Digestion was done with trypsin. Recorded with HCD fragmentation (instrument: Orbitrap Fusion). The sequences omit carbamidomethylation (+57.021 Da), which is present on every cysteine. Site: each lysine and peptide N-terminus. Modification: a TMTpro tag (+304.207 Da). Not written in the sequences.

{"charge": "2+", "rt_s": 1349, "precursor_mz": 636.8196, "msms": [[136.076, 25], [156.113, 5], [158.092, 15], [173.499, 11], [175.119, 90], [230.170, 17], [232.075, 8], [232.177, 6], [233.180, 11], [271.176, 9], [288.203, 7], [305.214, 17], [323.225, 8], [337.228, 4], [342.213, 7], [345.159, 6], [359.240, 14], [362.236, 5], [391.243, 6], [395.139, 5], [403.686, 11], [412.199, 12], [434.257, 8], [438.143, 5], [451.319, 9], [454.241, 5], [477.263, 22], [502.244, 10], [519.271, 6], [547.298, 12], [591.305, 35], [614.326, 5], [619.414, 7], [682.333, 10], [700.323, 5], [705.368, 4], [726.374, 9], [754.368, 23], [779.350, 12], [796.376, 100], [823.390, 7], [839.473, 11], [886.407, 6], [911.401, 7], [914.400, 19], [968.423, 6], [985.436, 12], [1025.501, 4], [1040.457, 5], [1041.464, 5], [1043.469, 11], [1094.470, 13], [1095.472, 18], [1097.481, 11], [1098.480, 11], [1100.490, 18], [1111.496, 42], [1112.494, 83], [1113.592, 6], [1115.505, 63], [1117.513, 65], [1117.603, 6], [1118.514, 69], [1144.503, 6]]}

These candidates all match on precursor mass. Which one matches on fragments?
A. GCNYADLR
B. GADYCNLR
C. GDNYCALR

Select C (GDNYCALR).

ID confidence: high, 99%
Fragment ions: 175.119 = y1, 288.203 = y2, 359.240 = y3, 519.271 = y4, 682.333 = y5, 796.376 = y6, 911.401 = y7, 362.236 = b1, 477.263 = b2, 591.305 = b3, 754.368 = b4, 914.400 = b5, 985.436 = b6, 158.092 = y1-NH3, 271.176 = y2-NH3, 342.213 = y3-NH3, 502.244 = y4-NH3, 779.350 = y6-NH3, 726.374 = a4, 886.407 = a5, 345.159 = internal CAL, 395.139 = internal YCA, 438.143 = internal NYC, 136.076 = imm Y, 305.214 = intact tag